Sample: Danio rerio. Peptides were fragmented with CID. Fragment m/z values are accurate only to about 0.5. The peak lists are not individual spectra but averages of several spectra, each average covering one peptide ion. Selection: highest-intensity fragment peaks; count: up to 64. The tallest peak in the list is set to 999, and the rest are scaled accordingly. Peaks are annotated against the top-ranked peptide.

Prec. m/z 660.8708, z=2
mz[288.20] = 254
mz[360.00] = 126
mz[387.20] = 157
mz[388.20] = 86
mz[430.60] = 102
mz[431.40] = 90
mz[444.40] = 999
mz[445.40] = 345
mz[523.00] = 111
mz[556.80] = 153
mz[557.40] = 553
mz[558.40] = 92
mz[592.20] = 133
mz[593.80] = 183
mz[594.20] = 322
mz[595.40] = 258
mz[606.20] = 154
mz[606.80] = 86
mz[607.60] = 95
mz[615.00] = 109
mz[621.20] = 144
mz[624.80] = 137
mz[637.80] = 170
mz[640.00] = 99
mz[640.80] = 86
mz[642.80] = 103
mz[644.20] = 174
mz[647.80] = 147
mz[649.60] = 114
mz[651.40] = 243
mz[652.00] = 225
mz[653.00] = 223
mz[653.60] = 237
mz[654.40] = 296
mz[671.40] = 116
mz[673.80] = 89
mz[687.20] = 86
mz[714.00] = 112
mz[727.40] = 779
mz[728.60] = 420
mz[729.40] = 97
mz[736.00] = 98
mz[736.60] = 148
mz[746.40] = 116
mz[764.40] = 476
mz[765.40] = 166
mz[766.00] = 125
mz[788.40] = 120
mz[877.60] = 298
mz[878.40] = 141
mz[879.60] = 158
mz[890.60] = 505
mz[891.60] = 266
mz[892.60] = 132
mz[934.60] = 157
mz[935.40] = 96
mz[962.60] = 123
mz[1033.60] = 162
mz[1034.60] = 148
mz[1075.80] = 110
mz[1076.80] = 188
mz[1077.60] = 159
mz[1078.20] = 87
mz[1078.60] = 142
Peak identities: 288.20 (y2+ +LR) | 387.20 (y3+ +V) | 444.40 (y4+ +G) | 557.40 (y5+ +L) | 727.40 (y7+ +GI) | 890.60 (y8+ +Y) | 1076.80 (y10+ +DA) | 594.20 (b5+) | 651.40 (b6+ +G) | 764.40 (b7+ +I) | 877.60 (b8+ +L) | 934.60 (b9+ +G) | 1033.60 (b10+ +V) | 746.40 (b7-H2O+) | 652.00 (prec-H2O++) | 445.40 (y4+ M+1) | 558.40 (y5+ M+1) | 728.60 (y7+ M+1) | 765.40 (b7+ M+1) | 878.40 (b8+ M+1) | 891.60 (y8+ M+1) | 935.40 (b9+ M+1)
Call: MLDAYGILGVLR - almost certain
Mods: none; Monoisotopic mass: 1319.7271 Da